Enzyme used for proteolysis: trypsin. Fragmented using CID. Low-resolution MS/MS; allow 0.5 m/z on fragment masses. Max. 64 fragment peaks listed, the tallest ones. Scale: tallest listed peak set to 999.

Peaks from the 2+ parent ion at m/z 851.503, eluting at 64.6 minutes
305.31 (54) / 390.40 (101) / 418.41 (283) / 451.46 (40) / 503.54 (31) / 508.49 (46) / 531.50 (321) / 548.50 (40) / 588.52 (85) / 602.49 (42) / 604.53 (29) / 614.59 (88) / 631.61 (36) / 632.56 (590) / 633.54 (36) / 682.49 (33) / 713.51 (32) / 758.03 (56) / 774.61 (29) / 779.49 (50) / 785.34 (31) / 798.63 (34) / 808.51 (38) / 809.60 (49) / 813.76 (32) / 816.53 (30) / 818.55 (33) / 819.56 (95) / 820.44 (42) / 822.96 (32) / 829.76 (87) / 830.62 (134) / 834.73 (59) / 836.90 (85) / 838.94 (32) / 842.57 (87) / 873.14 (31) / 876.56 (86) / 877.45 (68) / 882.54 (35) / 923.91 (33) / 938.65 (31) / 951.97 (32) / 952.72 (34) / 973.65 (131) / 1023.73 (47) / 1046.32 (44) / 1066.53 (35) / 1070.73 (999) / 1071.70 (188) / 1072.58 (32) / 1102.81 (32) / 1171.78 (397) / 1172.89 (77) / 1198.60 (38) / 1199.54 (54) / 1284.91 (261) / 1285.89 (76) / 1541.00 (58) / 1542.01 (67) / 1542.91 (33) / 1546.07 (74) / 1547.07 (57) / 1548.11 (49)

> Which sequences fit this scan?
[+304.2071]-LITPPPPPPSPER 99%

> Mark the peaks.
a1	390.40
b1	418.41
a2	503.54
b2	531.50
a3	604.53
b3-18	614.59
b3	632.56
b3 M+1	633.54
y6	682.49
y7	779.49
a5	798.63
b5-17	809.60
prec-18^2	842.57
y8	876.56
y9	973.65
y10	1070.73
y10 M+1	1071.70
y11	1171.78
y11 M+1	1172.89
y12	1284.91
y12 M+1	1285.89

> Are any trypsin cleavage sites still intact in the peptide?
Missed cleavages: none.

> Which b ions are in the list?
b1, b2 and b3.

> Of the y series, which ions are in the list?
y6, y7, y8, y9, y10, y11 and y12.